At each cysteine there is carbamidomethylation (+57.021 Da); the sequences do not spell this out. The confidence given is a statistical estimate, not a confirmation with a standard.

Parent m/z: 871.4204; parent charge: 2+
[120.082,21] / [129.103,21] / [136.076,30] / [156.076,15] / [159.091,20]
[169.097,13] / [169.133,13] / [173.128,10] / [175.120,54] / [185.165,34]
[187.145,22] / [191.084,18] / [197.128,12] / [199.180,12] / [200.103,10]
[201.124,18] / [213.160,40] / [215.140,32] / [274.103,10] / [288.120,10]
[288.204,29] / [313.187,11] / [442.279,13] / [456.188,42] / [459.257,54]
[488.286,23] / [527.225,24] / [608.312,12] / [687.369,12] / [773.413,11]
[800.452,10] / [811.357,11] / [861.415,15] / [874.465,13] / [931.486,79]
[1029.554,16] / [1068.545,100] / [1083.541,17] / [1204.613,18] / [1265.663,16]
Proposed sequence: [-17.0265]-QTWGAFHGTGLDAELR
Est. probability: 99%
Lower-ranked matches: n/a
Error: +2.4 ppm
Intensity explained: 47%
Bonds covered: 9 of 15
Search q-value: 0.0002
Residues whose order the peaks leave open: Q1-G4, G10-D12, A13-E14
Annotated peaks: y1 175.120, y2 288.204, y4 488.286, y7 773.413, y8 874.465, y9 931.486, y10 1068.545, y11(2+) 608.312, b4 456.188, b5 527.225, b7 811.357, immonium F 120.082, immonium W 159.091

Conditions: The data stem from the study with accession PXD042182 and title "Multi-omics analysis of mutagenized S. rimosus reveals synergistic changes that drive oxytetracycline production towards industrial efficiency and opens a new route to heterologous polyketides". Sample organism: Streptomyces rimosus subsp. rimosus. Conditions of this sample: material: cells. Enzyme: trypsin. MS/MS acquired on Q Exactive HF. Note that fragments of known charge are reported as if singly charged.